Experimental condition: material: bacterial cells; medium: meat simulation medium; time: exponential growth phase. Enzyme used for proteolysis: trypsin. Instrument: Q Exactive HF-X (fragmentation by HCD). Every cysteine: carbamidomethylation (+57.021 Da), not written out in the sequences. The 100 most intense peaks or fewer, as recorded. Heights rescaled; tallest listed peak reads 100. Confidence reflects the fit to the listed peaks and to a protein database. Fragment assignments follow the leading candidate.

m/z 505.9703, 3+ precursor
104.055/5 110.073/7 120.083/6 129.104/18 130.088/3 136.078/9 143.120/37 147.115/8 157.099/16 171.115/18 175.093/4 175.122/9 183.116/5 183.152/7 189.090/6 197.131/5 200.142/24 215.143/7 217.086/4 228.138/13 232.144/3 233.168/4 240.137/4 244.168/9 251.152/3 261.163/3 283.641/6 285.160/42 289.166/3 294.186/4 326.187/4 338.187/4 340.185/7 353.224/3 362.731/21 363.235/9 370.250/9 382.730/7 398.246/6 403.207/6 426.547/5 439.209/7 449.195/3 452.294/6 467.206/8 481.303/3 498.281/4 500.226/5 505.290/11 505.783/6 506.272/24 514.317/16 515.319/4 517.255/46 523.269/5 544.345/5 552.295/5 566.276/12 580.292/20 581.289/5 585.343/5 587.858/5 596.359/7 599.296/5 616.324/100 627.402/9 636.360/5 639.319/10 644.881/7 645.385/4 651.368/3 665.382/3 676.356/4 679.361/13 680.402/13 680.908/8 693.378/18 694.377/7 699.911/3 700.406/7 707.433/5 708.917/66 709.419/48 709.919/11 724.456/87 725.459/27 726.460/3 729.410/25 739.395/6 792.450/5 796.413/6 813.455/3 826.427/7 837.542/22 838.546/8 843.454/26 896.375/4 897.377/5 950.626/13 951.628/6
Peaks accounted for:
147.12: y1 +K
244.17: y2 +P
514.32: y4 +NR
627.40: y5 +I
724.46: y6 +P
362.73: y6 2+
837.54: y7 +L
950.63: y8 +L
544.35: y9 2+ +H
587.86: y10 2+ +S
644.88: y11 2+ +N
680.40: y12 2+ +A
708.92: y13 2+ +G
157.10: b2 +VG
228.14: b3 +A
566.28: b6 +NSH
283.64: b6 2+
679.36: b7 +L
340.19: b7 2+
792.45: b8 +L
130.09: y1-NH3
707.43: y6-NH3
699.91: y13-H2O 2+
700.41: y13-NH3 2+
129.10: a2
200.14: a3
651.37: a7
251.15: int HL
338.19: int SHL
110.07: imm(H)
363.24: y6 2+ isotope
515.32: y4 isotope
645.39: y11 2+ isotope
680.91: y12 2+ isotope
709.42: y13 2+ isotope
709.92: y13 2+ 2nd isotope
725.46: y6 isotope
726.46: y6 2nd isotope
838.55: y7 isotope
951.63: y8 isotope
Rank 1: VGANSHLLPINRPK
Match probability: 0.99
Competing matches: none
Chemical formula: C67H114N22O18
Monoisotopic mass: 1514.8681 Da
From protein: Catalase (RAK27_11075, A0AAW9JRT4)
Residues: 351-364
Species: Carnobacterium maltaromaticum
Precursor neutral mass: 1514.889 Da
Residues whose order the peaks leave open: N11-R12